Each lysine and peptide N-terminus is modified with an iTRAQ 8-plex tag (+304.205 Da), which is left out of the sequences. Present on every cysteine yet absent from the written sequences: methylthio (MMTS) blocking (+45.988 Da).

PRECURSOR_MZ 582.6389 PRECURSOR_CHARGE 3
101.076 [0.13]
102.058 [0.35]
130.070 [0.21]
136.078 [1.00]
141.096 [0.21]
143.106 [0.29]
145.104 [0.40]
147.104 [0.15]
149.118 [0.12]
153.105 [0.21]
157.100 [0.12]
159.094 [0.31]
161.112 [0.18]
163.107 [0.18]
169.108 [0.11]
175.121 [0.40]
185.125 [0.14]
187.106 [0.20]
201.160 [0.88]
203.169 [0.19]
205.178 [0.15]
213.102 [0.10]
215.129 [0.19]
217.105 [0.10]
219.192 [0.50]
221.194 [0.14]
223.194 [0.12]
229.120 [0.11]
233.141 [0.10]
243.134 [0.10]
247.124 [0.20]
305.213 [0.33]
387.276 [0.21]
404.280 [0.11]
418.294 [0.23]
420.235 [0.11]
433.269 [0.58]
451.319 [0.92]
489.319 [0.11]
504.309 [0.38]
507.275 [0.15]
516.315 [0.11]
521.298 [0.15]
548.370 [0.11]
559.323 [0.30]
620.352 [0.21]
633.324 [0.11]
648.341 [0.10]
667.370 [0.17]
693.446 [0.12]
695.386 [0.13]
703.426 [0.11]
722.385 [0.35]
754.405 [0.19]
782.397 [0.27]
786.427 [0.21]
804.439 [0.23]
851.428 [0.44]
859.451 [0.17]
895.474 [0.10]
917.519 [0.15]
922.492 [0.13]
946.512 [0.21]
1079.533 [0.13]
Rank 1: QAYN[Deamidated]LEYGDVLR
Reliability: confident
Mods: deamidation on N4 | Formula: C71[13C]7H120N19[15N]O25 | Monoisotopic mass: 1744.8939 Da | Backbone bonds with an ion: 9 of 11 | Source protein: Putative rmlC-like jelly roll protein (Lalb_Chr22g0356821, A0A6A4NGL5) | Position in protein: 186-197 | Order not shown by the fragments: G8-D9, V10-L11
Interpreted peaks:
m/z 136.078: Y immonium
m/z 175.121: y1
m/z 305.213: intact tag
m/z 387.276: y3
m/z 433.269: b1
m/z 504.309: b2
m/z 559.323: y5
m/z 667.370: b3
m/z 722.385: y6
m/z 754.405: a4
m/z 782.397: b4
m/z 851.428: y7
m/z 895.474: b5
m/z 946.512: y8-18
m/z 1079.533: y9

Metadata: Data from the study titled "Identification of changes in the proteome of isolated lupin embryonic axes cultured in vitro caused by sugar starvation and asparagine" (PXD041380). Species listed for the study: Lupinus albus and Lupinus mutabilis. Sample conditions: material: embryonic axes; time: 96 h in vitro culture; medium: Heller medium. The enzyme used for digestion was trypsin. Instrument = Q Exactive.